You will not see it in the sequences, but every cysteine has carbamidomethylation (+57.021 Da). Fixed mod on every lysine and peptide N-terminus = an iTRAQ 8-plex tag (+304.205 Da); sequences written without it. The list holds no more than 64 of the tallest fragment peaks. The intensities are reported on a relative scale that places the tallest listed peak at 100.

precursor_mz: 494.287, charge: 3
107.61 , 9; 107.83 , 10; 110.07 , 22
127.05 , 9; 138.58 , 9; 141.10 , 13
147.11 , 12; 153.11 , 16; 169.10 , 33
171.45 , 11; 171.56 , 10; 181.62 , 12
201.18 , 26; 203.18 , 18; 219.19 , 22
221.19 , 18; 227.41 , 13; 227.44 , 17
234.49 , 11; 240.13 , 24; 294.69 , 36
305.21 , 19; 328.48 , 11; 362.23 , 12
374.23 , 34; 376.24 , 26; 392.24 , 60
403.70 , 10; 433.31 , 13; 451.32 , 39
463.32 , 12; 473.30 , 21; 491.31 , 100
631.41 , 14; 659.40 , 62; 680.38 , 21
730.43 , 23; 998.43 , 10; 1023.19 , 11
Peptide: SVPAAAGGDK (99%)
Bonds covered: 6 of 9
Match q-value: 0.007
Stretches of unproven order: P3-A4, G7-D9
Peak identities:
107.61 , 9 <none>; 107.83 , 10 <none>; 110.07 , 22 <none>
127.05 , 9 <none>; 138.58 , 9 <none>; 141.10 , 13 <none>
147.11 , 12 <none>; 153.11 , 16 <none>; 169.10 , 33 <none>
171.45 , 11 <none>; 171.56 , 10 <none>; 181.62 , 12 <none>
201.18 , 26 <none>; 203.18 , 18 <none>; 219.19 , 22 <none>
221.19 , 18 <none>; 227.41 , 13 <none>; 227.44 , 17 <none>
234.49 , 11 <none>; 240.13 , 24 <none>; 294.69 , 36 <none>
305.21 , 19 <intact tag>; 328.48 , 11 <none>; 362.23 , 12 <none>
374.23 , 34 <none>; 376.24 , 26 <none>; 392.24 , 60 <b1>
403.70 , 10 <none>; 433.31 , 13 <y1-H2O>; 451.32 , 39 <y1>
463.32 , 12 <a2>; 473.30 , 21 <b2-H2O>; 491.31 , 100 <b2>
631.41 , 14 <none>; 659.40 , 62 <b4>; 680.38 , 21 <y4>
730.43 , 23 <b5>; 998.43 , 10 <none>; 1023.19 , 11 <none>

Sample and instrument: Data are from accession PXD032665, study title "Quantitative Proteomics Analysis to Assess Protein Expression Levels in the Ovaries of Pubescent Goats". The sample was obtained from Capra hircus. Experimental condition: strain: Anhui white goat; material: ovary; itraq mix: prepubertal and pubertal ovaries. Protease for the digest: trypsin. The instrument was Q Exactive HF.